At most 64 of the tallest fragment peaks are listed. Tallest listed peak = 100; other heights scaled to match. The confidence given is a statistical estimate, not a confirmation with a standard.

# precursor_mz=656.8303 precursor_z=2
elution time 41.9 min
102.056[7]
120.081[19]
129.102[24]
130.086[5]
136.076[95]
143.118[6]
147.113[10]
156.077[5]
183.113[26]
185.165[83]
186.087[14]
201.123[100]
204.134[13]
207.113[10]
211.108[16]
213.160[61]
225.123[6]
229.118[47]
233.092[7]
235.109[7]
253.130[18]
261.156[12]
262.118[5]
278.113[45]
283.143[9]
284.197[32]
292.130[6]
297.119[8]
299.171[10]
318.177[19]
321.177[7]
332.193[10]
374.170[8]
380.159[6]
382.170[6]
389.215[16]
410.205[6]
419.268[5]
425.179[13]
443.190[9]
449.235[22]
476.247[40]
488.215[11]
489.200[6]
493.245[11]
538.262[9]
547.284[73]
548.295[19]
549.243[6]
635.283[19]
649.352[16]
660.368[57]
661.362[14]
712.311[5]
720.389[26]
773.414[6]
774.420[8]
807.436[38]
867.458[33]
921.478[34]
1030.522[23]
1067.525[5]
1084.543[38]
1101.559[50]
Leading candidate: EVYNFLASAGNK, very high, 99%
Calculated monoisotopic mass: 1311.6459 Da
Error: +0.1 ppm
Intensity explained: 55%
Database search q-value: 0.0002
Species: Psylliodes chrysocephalus
Order taken from the database: E1-V2
Peak assignments: 102.056: a1 | 120.081: imm F | 129.102: y1-H2O | 130.086: y1-NH3 | 136.076: imm Y | 147.113: y1 | 201.123: a2 | 211.108: b2-H2O | 229.118: b2 | 261.156: y2 | 262.118: internal NF | 278.113: internal YN | 318.177: y3 | 374.170: b3-H2O | 389.215: y4 | 425.179: internal YNF | 476.247: y5 | 488.215: b4-H2O | 489.200: b4-NH3 | 547.284: y6 | 635.283: b5-H2O | 660.368: y7 | 807.436: y8 | 921.478: y9 | 1067.525: y10-NH3 | 1084.543: y10
Probable co-eluting peptide: VIAYFATVGASSK, 2+, precursor 657.36. Ions: 213.160: b2 | 284.197: b3 | 321.177: y3 | 449.235: y5 | 649.352: y7 | 720.389: y8 | 867.458: y9 | 1030.522: y10 | 1101.559: y11

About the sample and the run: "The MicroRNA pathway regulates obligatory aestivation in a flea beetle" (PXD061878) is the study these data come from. Taxon: Psylliodes chrysocephalus. Experimental condition: material: whole body, adult females (pool of 4). Peptides were generated by digestion with trypsin. Peptides were fragmented with HCD and the spectra were recorded on Q Exactive.